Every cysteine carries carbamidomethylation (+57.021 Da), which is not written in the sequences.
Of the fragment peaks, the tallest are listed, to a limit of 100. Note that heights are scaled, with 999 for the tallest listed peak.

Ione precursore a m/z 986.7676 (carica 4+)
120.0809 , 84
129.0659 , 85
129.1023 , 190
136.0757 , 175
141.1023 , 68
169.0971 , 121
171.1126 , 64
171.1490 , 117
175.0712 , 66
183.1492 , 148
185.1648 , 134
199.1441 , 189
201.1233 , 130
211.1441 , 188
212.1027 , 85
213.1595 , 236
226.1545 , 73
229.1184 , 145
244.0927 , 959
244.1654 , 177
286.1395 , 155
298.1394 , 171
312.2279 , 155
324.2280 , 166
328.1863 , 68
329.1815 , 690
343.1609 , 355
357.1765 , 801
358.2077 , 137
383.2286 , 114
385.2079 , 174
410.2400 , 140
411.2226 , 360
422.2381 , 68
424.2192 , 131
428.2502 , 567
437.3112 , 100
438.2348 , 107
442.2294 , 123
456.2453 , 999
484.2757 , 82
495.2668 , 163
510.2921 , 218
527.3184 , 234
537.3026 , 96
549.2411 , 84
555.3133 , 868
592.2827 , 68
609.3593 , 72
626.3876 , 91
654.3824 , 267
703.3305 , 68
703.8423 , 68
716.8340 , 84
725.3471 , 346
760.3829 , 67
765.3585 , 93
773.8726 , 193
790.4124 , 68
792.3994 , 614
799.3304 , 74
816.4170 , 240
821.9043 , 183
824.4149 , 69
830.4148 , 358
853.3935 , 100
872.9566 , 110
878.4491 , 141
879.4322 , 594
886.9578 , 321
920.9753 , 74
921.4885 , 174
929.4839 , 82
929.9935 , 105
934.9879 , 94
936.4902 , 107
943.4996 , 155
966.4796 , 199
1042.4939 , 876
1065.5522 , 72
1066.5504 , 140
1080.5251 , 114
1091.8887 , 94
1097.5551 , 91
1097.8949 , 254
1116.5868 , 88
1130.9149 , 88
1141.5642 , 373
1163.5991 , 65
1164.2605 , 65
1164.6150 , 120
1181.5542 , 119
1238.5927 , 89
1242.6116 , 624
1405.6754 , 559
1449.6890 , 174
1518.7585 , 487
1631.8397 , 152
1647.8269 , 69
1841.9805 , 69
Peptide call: AGDLVVVPAGTQHNFINTGPNPLILYTVYSPAEHNPK (99%)
Mods: none
Theoretical neutral mass: 3943.0268 Da
Mass error: +3.7 ppm
Explained intensity: 71%
Backbone bonds with an ion: 18 of 36
Source protein: RmlC-like jelly roll fold (A0A0F7SHK0)
Protein positions: 128-164
Protein's organism: Phaffia rhodozyma
Observed mass: 3943.041 Da
Labelled peaks: 456.25 (b(5)), 244.09 (b(3)), 1042.49 (y(9)), 555.31 (b(6)), 357.18 (b(4)), 329.18 (a(4)), 1242.61 (y(11)), 792.40 (y(7)), 879.43 (y(8)), 428.25 (a(5)), 1405.68 (y(12)), 1518.76 (y(13)), 1141.56 (y(10)), 654.38 (b(7)), 1097.89 (y(30)^3+ iso1), 816.42 (y(14)^2+), 213.16 (internal LV), 527.32 (a(6)), 129.10 (y(1)-H2O), 199.14 (internal VV), 211.14 (internal PL), 244.17 (y(2)), 136.08 (imm. Y), 385.21 (internal GDLV), 921.49 (y(16)^2+), 298.14 (internal PAE), 324.23 (internal PLI), 495.27 (y(4)), 286.14 (internal GDL), 312.23 (internal LVV), 1631.84 (y(14)), 183.15 (internal PL-CO), 229.12 (internal DL), 358.21 (y(3)), 185.16 (internal LV-CO), 201.12 (internal TV), 169.10 (internal PA), 171.15 (internal VV-CO), 438.23 (b(5)-H2O), 437.31 (internal PLIL), 537.30 (b(6)-H2O), 1097.56 (y(30)^3+), 626.39 (a(7)), 212.10 (internal PN), 129.07 (b(2)), 549.24 (internal PAEHN), 120.08 (imm. F), 226.15 (y(2)-H2O), 1841.98 (y(16)), 592.28 (internal PAGTQH), 422.24 (internal PNPL), 328.19 (internal DLV), 141.10 (internal PA-CO), 1163.60 (y(32)^3+)

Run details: Biological source: Phaffia rhodozyma. The enzyme used for digestion was trypsin. Fragmentation: HCD; instrument: Q Exactive HF-X.